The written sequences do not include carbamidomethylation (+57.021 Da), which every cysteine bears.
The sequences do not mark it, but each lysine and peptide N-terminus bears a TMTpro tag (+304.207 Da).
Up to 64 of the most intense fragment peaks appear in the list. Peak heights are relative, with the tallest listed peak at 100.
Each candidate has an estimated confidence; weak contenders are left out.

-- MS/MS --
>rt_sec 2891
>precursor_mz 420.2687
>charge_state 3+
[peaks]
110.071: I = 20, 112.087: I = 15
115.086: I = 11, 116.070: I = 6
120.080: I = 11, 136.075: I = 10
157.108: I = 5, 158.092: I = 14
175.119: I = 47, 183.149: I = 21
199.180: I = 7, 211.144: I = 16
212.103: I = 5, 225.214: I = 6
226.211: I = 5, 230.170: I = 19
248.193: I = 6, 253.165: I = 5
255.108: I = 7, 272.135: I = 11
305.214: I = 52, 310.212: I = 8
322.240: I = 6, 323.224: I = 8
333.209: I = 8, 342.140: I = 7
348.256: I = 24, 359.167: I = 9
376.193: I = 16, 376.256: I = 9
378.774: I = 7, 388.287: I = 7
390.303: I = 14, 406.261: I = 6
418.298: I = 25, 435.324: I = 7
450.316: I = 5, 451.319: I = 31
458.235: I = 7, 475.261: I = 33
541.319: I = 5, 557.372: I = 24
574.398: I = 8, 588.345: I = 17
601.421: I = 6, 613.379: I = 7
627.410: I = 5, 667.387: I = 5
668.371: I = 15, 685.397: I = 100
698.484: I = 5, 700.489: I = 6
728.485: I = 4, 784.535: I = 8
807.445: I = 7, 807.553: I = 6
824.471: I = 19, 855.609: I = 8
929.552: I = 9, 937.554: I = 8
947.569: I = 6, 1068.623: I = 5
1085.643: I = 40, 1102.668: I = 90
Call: LRPIVSNR
Chance of being right: 99%
Formula: C49[13C]7H100N16[15N]2O14 | Calculated mass: 1257.7842 Da | Mass error: +0.1 ppm | Bonds covered: 6 of 7 | Protein match: Bone morphogenetic protein receptor type-1A (Bmpr1a, P36895) | Residues: 479-486 | Residues the ladder does not order: S6-N7
Peak labels: 112.087: R-NH3 immonium, 157.108: y1-H2O, 158.092: y1-NH3, 175.119: y1, 272.135: y2-NH3, 305.214: whole tag, 310.212: internal PIV, 359.167: y3-NH3, 376.193: y3, 390.303: a1, 418.298: b1, 458.235: y4-NH3, 475.261: y4, 557.372: b2-NH3, 574.398: b2, 588.345: y5, 667.387: y6-H2O, 668.371: y6-NH3, 685.397: y6, 784.535: b4, 824.471: y7-NH3

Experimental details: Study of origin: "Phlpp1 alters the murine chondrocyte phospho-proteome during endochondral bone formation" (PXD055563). Species sampled: Mus musculus. Experimental condition: material: chondrocytes; extract: total protein (unenriched); fraction: 12. The sample was digested using trypsin. The experiment used Orbitrap Fusion Lumos as its mass spectrometer.